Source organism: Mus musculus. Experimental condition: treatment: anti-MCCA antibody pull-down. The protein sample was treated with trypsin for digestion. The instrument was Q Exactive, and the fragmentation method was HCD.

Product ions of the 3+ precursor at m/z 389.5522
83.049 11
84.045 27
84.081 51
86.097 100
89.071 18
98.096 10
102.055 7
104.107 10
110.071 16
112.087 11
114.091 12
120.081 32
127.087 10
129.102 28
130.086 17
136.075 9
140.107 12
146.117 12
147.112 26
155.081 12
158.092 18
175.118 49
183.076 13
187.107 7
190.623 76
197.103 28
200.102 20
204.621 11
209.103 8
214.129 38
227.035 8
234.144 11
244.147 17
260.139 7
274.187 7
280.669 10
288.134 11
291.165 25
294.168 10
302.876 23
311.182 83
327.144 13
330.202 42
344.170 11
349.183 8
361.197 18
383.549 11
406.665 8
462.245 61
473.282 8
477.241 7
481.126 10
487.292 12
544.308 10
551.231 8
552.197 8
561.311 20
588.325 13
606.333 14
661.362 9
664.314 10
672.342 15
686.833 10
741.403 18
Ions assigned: [(175.118, "y1"), (361.197, "y2"), (462.245, "y3"), (561.311, "y4"), (214.129, "b2"), (311.182, "b3"), (204.621, "b4 2+"), (606.333, "b6"), (158.092, "y1-NH3"), (344.170, "y2-NH3"), (741.403, "y6-H2O"), (197.103, "b2-NH3"), (588.325, "b6-H2O"), (383.549, "precursor-H2O 3+"), (112.087, "imm(R-NH3)")]
Proposed sequence: GRPPPTVTWR
Estimated probability: 99%
Formula: C53H83N17O13
Precursor error: -0.7 ppm
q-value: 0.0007
Species: Mus musculus
Precursor neutral mass: 1165.635 Da